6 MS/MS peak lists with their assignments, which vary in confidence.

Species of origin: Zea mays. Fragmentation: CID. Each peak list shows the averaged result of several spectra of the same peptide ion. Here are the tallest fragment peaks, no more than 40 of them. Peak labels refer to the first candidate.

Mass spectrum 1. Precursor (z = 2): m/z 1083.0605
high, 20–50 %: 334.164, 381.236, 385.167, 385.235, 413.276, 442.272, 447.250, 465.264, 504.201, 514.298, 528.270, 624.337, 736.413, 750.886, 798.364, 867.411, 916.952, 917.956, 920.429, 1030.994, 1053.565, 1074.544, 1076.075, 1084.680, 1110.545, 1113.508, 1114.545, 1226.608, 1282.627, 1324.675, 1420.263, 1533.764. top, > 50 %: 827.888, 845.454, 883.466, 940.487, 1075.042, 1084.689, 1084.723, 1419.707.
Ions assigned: b3+ (334.164), y3+ (385.235), b4+ (447.250), y4+ (514.298), y10++ (528.270), b7+ (883.466), b8+ (940.487), y19-NH3++ (1030.994), b9+ (1053.565), precursor-NH3++ (1074.544), b10+ (1110.545), y13+ (1282.627), y14+ (1419.707)
Top candidate: SFVLWLHGLGDSGPANEPIR (very likely)
Molecular formula: C99H149N27O28
Order not shown by the fragments: S1-V3, W5-L6, D11-N16, P18-R20

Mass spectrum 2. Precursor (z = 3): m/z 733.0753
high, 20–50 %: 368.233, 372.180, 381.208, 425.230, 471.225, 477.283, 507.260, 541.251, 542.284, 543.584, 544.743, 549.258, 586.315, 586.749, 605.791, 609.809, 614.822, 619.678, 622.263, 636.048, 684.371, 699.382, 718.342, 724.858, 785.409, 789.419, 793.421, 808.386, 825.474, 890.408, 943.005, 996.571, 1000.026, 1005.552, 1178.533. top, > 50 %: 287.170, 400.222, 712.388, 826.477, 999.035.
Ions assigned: b4-H2O+ (425.230), y6+ (712.388), y7+ (825.474), y18++ (999.035)
Top candidate: SLIEGLFAEELGLIIEVHSK (toss-up)

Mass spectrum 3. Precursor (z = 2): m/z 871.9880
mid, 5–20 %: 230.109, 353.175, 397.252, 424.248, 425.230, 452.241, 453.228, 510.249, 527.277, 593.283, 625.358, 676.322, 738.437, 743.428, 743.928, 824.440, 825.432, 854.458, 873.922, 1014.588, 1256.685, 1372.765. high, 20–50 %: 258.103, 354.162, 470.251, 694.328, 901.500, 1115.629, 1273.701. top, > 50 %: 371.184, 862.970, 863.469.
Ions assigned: a2+ (230.109), b2+ (258.103), b3-H2O+ (353.175), b3-NH3+ (354.162), b3+ (371.184), y3+ (397.252), b4-H2O+ (452.241), b4-NH3+ (453.228), b4+ (470.251), b5-NH3+ (510.249), b5+ (527.277), y5+ (625.358), y6+ (738.437), y13++ (743.428), y13++ M+1 (743.928), b8-H2O+ (824.440), b8-NH3+ (825.432), precursor-H2O++ (862.970), precursor-NH3++ (863.469), y7+ (901.500), y8+ (1014.588), y9+ (1115.629), y11-NH3+ (1256.685), y11+ (1273.701), y12+ (1372.765)
Top candidate: QELVGTTIYLDILHK (near certain)
Molecular formula: C80H131N19O24
Order not shown by the fragments: Q1-E2, D11-I12, L13-K15

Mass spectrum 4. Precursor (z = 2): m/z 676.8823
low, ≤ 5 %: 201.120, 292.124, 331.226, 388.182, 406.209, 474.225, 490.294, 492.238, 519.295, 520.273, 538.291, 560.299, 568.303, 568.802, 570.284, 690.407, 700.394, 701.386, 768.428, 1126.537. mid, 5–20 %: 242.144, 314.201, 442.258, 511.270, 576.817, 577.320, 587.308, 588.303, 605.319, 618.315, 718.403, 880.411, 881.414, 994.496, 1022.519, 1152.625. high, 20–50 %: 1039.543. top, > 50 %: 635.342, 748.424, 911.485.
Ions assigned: b2+ (201.120), internal IQ (242.144), internal QY (292.124), b3+ (314.201), b4+ (442.258), y8-H2O++ (511.270), y8++ (520.273), y4+ (538.291), y9-NH3++ (568.303), y9-NH3++ M+1 (568.802), y9++ (576.817), a5+ (577.320), b5-H2O+ (587.308), b5+ (605.319), y5-NH3+ (618.315), y5+ (635.342), a6+ (690.407), b6-H2O+ (700.394), b6-H2O+ M+1 (701.386), b6+ (718.403), y6+ (748.424), y7+ (911.485), y8-NH3+ (1022.519), y8+ (1039.543), y9+ (1152.625)
Top candidate: SIIQYLPYVTR (near certain)
Molecular formula: C64H101N15O17
Order not shown by the fragments: S1-I2, Y8-R11

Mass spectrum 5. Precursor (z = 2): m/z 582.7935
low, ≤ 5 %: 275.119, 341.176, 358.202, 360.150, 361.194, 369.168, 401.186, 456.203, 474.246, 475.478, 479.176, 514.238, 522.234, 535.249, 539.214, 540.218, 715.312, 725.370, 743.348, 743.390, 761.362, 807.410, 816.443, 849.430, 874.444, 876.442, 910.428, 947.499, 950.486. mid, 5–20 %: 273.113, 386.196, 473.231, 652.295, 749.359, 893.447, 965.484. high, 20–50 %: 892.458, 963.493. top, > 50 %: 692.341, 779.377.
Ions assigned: b3+ (273.113), a4+ (358.202), y2+ (361.194), b4-NH3+ (369.168), b4+ (386.196), b5-NH3+ (456.203), b5+ (473.231), y5+ (692.341), y6-H2O+ (761.362), y6+ (779.377), y7-H2O+ (874.444), y7+ (892.458), y7+ M+1 (893.447), y8+ (963.493)
Top candidate: SNALSPSFWR (near certain)
Molecular formula: C53H77N15O15
Order not shown by the fragments: S1-N2, P6-F8, W9-R10

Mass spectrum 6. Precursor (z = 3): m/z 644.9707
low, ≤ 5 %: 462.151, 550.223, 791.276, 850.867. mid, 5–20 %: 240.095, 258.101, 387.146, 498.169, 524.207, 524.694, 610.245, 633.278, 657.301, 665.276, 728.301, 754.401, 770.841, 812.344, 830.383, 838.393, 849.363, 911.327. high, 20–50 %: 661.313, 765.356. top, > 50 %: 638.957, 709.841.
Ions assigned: b2-H2O+ (240.095), b2+ (258.101), b3+ (387.146), b4-NH3+ (498.169), b9-H2O++ (524.694), precursor-H2O+++ (638.957), y11++ (661.313), internal PSDDHL (665.276), y12++ (709.841), b12-H2O++ (728.301), y6+ (754.401), y13-NH3++ (765.356), y14++ (838.393), b14-H2O++ (849.363), b8-H2O+ (911.327)
Top candidate: QEEQPSDDHLFFLEAK (very likely)
Molecular formula: C86H125N21O30
Order not shown by the fragments: Q1-E2, S6-L10, F11-K16